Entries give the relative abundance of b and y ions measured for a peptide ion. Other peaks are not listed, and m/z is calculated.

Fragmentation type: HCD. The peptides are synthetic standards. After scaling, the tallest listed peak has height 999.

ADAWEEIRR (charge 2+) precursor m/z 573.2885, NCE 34
175.119 209 y1
187.071 96 b2
258.108 29 b3
287.177 54 y4(2+)
331.220 15 y2
351.698 25 y5(2+)
444.188 23 b4
444.304 46 y3
444.738 93 y6(2+)
480.257 999 y7(2+)
537.770 57 y8(2+)
702.273 8 b6
702.389 56 y5
815.357 3 b7
888.469 17 y6
959.506 7 y7
971.458 38 b8
1074.533 2 y8

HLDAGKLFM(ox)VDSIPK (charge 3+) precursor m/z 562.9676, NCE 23
147.113 47 y1
244.166 956 y2
251.150 527 b2
311.669 12 b6(2+)
366.177 95 b3
368.211 52 b7(2+)
437.214 20 b4
441.745 90 b8(2+)
444.282 190 y4
476.744 79 y8(2+)
494.236 41 b5
515.263 23 b9(2+)
533.286 85 y9(2+)
559.309 47 y5
564.797 43 b10(2+)
622.311 488 b11(2+)
625.844 44 y11(2+)
661.363 125 y12(2+)
665.827 253 b12(2+)
718.876 999 y13(2+)
722.369 472 b13(2+)
735.415 43 b7
775.418 440 y14(2+)
805.412 96 y7
952.481 59 y8
1065.565 43 y9

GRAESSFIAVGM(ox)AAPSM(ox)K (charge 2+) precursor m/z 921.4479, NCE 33
147.113 55 y1
294.148 111 y2
381.180 47 y3
478.233 999 y4
501.242 34 b5
538.280 122 b11(2+)
549.270 97 y5
588.274 31 b6
620.307 33 y6
735.342 94 b7
824.364 102 y8
848.426 340 b8
919.463 349 b9
1018.532 490 b10
1075.553 94 b11
1293.626 85 b13
1364.663 512 b14

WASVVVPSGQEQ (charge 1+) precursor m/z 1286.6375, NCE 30
147.076 7 y1
258.124 21 b2
276.119 23 y2
345.156 52 b3
404.178 8 y3
444.224 54 b4
461.199 19 y4
543.293 122 b5
548.231 23 y5
642.361 62 b6
645.284 999 y6
744.352 207 y7
843.421 8 y8

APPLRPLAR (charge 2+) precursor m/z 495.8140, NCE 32
169.097 419 b2
175.119 999 y1
246.156 32 y2
266.150 75 b3
359.240 57 y3
411.769 217 y7(2+)
456.293 410 y4
460.295 726 y8(2+)
725.478 40 y6
745.472 95 b7
816.509 260 b8
822.531 330 y7